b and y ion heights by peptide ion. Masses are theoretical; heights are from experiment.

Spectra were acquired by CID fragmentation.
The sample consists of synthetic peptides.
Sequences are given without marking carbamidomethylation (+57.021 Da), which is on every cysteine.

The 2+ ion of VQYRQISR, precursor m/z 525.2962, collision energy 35
(175.1190, 554) [y1] (228.1343, 521) [b2] (262.1510, 263) [y2]
(274.1530, 11) [b4++] (330.2010, 105) [y5++] (338.1823, 5) [b5++]
(375.2350, 196) [y3] (391.1976, 107) [b3] (394.7243, 67) [b6++]
(411.7327, 390) [y6++] (438.2403, 35) [b7++] (475.7620, 257) [y7++]
(503.2936, 700) [y4] (547.2987, 238) [b4] (659.3947, 30) [y5]
(675.3573, 252) [b5] (788.4413, 784) [b6] (822.4581, 95) [y6]
(875.4734, 1000) [b7] (950.5167, 4) [y7]

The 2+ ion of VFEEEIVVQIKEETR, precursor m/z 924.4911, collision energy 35
(276.1666, 25) [y2] (376.1867, 70) [b3] (405.2092, 72) [y3]
(501.7826, 22) [y8++] (505.2293, 73) [b4] (534.2518, 209) [y4]
(551.3168, 9) [y9++] (634.2719, 97) [b5] (662.3468, 371) [y5]
(672.3801, 114) [y11++] (722.3901, 134) [b12++] (747.3560, 203) [b6]
(775.4308, 422) [y6] (786.9114, 264) [b13++] (801.4227, 415) [y13++]
(837.4352, 260) [b14++] (846.4244, 347) [b7] (874.9569, 253) [y14++]
(903.4894, 1000) [y7] (945.4928, 109) [b8] (1002.5579, 539) [y8]
(1073.5514, 278) [b9] (1101.6262, 569) [y9] (1186.6354, 213) [b10]
(1214.7103, 378) [y10] (1314.7303, 36) [b11] (1343.7529, 131) [y11]
(1443.7729, 72) [b12] (1472.7955, 16) [y12] (1572.8156, 137) [b13]
(1601.8381, 53) [y13] (1673.8633, 128) [b14]

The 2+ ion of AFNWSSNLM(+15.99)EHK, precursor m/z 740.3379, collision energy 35
(219.1128, 48) [b2] (284.1717, 56) [y2] (333.1557, 171) [b3]
(394.1920, 13) [y6++] (413.2143, 92) [y3] (481.2240, 15) [y8++]
(519.2350, 145) [b4] (560.2497, 214) [y4] (574.2637, 209) [y9++]
(606.2671, 114) [b5] (631.2852, 877) [y10++] (667.2852, 166) [b11++]
(673.3338, 175) [y5] (693.2991, 28) [b6] (704.8193, 230) [y11++]
(787.3767, 191) [y6] (807.3420, 33) [b7] (874.4088, 480) [y7]
(920.4261, 90) [b8] (961.4407, 1000) [y8] (1067.4615, 130) [b9]
(1147.5200, 364) [y9] (1196.5040, 22) [b10] (1261.5630, 104) [y10]
(1333.5630, 103) [b11]

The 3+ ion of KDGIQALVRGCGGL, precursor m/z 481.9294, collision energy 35
(189.1234, 18) [y2] (244.1292, 6) [b2] (246.1448, 50) [y3]
(271.6503, 18) [b5++] (301.1506, 1) [b3] (307.1689, 20) [b6++]
(310.1527, 1) [y6++] (359.6869, 33) [y7++] (363.7109, 107) [b7++]
(406.1755, 11) [y4] (413.2451, 36) [b8++] (414.2347, 33) [b4]
(416.2289, 61) [y8++] (451.7475, 15) [y9++] (463.1969, 119) [y5]
(491.2956, 288) [b9++] (515.7767, 5) [y10++] (542.2933, 14) [b5]
(599.8217, 206) [b11++] (600.8295, 38) [y12++] (613.3304, 70) [b6]
(619.2980, 79) [y6] (628.3324, 190) [b12++] (656.8431, 1000) [b13++]
(718.3665, 131) [y7] (726.4145, 33) [b7] (825.4828, 3) [b8]
(831.4506, 81) [y8] (902.4877, 11) [y9] (981.5840, 1) [b9]

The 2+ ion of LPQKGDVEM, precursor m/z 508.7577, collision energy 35
(150.0583, 35) [y1] (211.1441, 29) [b2] (234.1525, 1) [b4++]
(279.1009, 25) [y2] (320.1767, 3) [b6++] (339.2027, 11) [b3]
(369.7109, 14) [b7++] (378.1693, 74) [y3] (403.6893, 17) [y7++]
(434.2322, 261) [b8++] (452.2157, 1000) [y8++] (467.2976, 40) [b4]
(493.1963, 6) [y4] (524.3191, 6) [b5] (550.2177, 9) [y5]
(639.3461, 50) [b6] (678.3127, 43) [y6] (738.4145, 170) [b7]
(806.3713, 80) [y7] (867.4570, 259) [b8] (903.4241, 58) [y8]

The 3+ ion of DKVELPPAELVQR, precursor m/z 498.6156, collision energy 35
(152.0924, 2) [y2++] (172.1024, 2) [b3++] (175.1190, 82) [y1]
(244.1292, 23) [b2] (258.1686, 62) [y4++] (303.1775, 181) [y2]
(322.6899, 49) [y5++] (341.6921, 172) [b6++] (343.1976, 21) [b3]
(358.2085, 16) [y6++] (390.2185, 120) [b7++] (402.2459, 533) [y3]
(406.7349, 128) [y7++] (425.7371, 290) [b8++] (455.2613, 1000) [y8++]
(472.2402, 111) [b4] (490.2584, 370) [b9++] (511.8033, 54) [y9++]
(515.3300, 279) [y4] (546.8004, 311) [b10++] (576.3246, 57) [y10++]
(585.3243, 703) [b5] (596.3346, 203) [b11++] (625.8588, 103) [y11++]
(644.3726, 201) [y5] (660.3639, 109) [b12++] (682.3770, 118) [b6]
(715.4097, 109) [y6] (779.4298, 7) [b7] (812.4625, 228) [y7]
(850.4669, 92) [b8] (909.5153, 8) [y8] (979.5095, 103) [b9]
(1022.5993, 1) [y9] (1092.5935, 22) [b10]

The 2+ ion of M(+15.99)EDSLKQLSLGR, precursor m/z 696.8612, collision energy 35
(232.1404, 77) [y2] (277.0853, 113) [b2] (337.2032, 11) [y6++]
(345.2245, 162) [y3] (360.6653, 18) [b6++] (392.1122, 281) [b3]
(401.2507, 39) [y7++] (424.6945, 24) [b7++] (432.2565, 639) [y4]
(479.1442, 148) [b4] (481.2366, 20) [b8++] (501.3087, 245) [y9++]
(545.3406, 614) [y5] (558.8222, 465) [y10++] (581.2946, 22) [b10++]
(592.2283, 155) [b5] (609.8054, 23) [b11++] (623.3435, 70) [y11++]
(673.3992, 1000) [y6] (720.3232, 63) [b6] (801.4941, 624) [y7]
(848.3818, 148) [b7] (914.5782, 246) [y8] (961.4659, 203) [b8]
(1001.6102, 403) [y9] (1048.4979, 51) [b9] (1116.6372, 169) [y10]
(1161.5820, 70) [b10] (1218.6035, 49) [b11] (1245.6797, 73) [y11]

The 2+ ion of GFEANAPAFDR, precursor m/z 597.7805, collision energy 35
(175.1190, 18) [y1] (205.0972, 84) [b2] (290.1459, 83) [y2]
(303.1557, 4) [y5++] (334.1397, 74) [b3] (338.6743, 4) [y6++]
(405.1768, 124) [b4] (431.2143, 11) [y8++] (437.2143, 46) [y3]
(495.7356, 111) [y9++] (508.2514, 28) [y4] (519.2198, 126) [b5]
(569.2698, 7) [y10++] (590.2569, 298) [b6] (605.3042, 1000) [y5]
(676.3413, 338) [y6] (687.3097, 8) [b7] (758.3468, 17) [b8]
(790.3842, 324) [y7] (861.4213, 250) [y8] (905.4152, 58) [b9]
(990.4639, 52) [y9] (1020.4421, 20) [b10]

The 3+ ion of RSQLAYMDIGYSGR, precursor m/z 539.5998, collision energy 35
(175.1190, 43) [y1] (232.1404, 112) [y2] (241.6215, 19) [y4++]
(243.1452, 14) [b4++] (244.1404, 6) [b2] (270.1323, 3) [y5++]
(278.6637, 20) [b5++] (319.1725, 238) [y3] (326.6743, 127) [y6++]
(360.1954, 73) [b6++] (372.1990, 14) [b3] (384.1878, 74) [y7++]
(425.7156, 174) [b7++] (449.7080, 52) [y8++] (482.2358, 515) [y4]
(483.2291, 592) [b8++] (485.2831, 67) [b4] (531.2397, 215) [y9++]
(556.3202, 117) [b5] (568.2819, 1000) [b10++] (623.3002, 12) [y11++]
(649.8135, 338) [b11++] (652.3413, 111) [y6] (687.3295, 49) [y12++]
(693.3295, 456) [b12++] (719.3835, 175) [b6] (721.8403, 42) [b13++]
(730.8456, 5) [y13++] (767.3682, 173) [y7] (850.4240, 84) [b7]
(898.4088, 40) [y8] (965.4509, 512) [b8] (1061.4720, 17) [y9]
(1078.5350, 3) [b9] (1135.5564, 12) [b10] (1385.6519, 1) [b12]

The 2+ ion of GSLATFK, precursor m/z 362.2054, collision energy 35
(145.0608, 252) [b2] (147.1128, 30) [y1] (258.1448, 118) [b3]
(290.1787, 482) [y5++] (294.1812, 71) [y2] (329.1819, 178) [b4]
(333.6947, 145) [y6++] (395.2289, 346) [y3] (430.2296, 39) [b5]
(466.2660, 1000) [y4] (577.2980, 24) [b6] (579.3501, 971) [y5]
(666.3821, 3) [y6]

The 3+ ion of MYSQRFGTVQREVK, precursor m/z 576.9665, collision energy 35
(246.1812, 122) [y2] (266.1661, 1) [y4++] (295.1111, 37) [b2]
(330.1954, 4) [y5++] (333.6550, 2) [b5++] (375.2238, 3) [y3]
(379.7296, 10) [y6++] (382.1431, 8) [b3] (430.2534, 8) [y7++]
(435.7000, 1) [b7++] (458.7642, 6) [y8++] (486.2238, 8) [b8++]
(531.3250, 23) [y4] (532.2984, 19) [y9++] (610.3489, 12) [y10++]
(659.3835, 46) [y5] (666.3028, 19) [b5] (674.3782, 50) [y11++]
(677.8379, 28) [b11++] (717.8942, 958) [y12++] (742.3592, 1000) [b12++]
(758.4519, 88) [y6] (791.8934, 295) [b13++] (799.4259, 500) [y13++]
(813.3712, 5) [b6] (859.4996, 7) [y7] (870.3927, 5) [b7]
(916.5211, 8) [y8] (971.4404, 9) [b8] (1063.5895, 6) [y9]
(1070.5088, 4) [b9] (1198.5674, 1) [b10] (1434.7811, 1) [y12]

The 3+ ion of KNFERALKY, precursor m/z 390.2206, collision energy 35
(122.0762, 1) [b2++] (182.0812, 207) [y1] (243.1452, 8) [b2]
(247.6523, 3) [y4++] (260.1317, 2) [b4++] (310.1761, 32) [y2]
(325.7029, 124) [y5++] (338.1823, 16) [b5++] (373.7008, 19) [b6++]
(390.2136, 10) [b3] (390.2242, 10) [y6++] (423.2602, 15) [y3]
(430.2429, 95) [b7++] (463.7584, 221) [y7++] (494.2903, 224) [b8++]
(494.2973, 224) [y4] (519.2562, 16) [b4] (520.7798, 1000) [y8++]
(650.3984, 9) [y5] (675.3573, 2) [b5] (746.3944, 11) [b6]
(779.4410, 22) [y6] (859.4785, 69) [b7]

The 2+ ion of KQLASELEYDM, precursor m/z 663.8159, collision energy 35
(257.1608, 32) [b2] (265.0853, 338) [y2] (329.1819, 21) [b6++]
(370.2449, 101) [b3] (428.1486, 360) [y3] (441.2820, 267) [b4]
(450.2453, 71) [b8++] (528.3140, 208) [b5] (531.7769, 140) [b9++]
(557.1912, 325) [y4] (589.2904, 815) [b10++] (657.3566, 128) [b6]
(670.2753, 69) [y5] (770.4407, 566) [b7] (799.3179, 133) [y6]
(886.3499, 249) [y7] (899.4833, 1000) [b8] (957.3870, 119) [y8]
(1062.5466, 799) [b9] (1070.4711, 84) [y9] (1177.5735, 281) [b10]
(1198.5297, 61) [y10]